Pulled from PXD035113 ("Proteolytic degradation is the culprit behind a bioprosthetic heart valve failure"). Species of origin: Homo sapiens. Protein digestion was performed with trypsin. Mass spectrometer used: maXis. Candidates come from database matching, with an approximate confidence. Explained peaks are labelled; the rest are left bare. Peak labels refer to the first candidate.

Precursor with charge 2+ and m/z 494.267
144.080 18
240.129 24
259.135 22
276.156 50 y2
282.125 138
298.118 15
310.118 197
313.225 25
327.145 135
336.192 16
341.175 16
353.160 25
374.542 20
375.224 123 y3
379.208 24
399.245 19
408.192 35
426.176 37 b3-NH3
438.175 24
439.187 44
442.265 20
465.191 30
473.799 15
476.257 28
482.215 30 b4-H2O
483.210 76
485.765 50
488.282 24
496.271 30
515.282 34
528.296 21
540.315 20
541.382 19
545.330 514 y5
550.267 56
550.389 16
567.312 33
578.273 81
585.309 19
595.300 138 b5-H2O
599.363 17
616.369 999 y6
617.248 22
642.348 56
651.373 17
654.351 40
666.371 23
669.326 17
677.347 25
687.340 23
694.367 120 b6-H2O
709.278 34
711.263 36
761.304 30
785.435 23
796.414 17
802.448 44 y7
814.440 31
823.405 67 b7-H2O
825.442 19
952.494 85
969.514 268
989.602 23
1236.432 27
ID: (cam)-QWAGLVEK
Probability correct: 0.80
Competing matches: another sequence or form - 0.20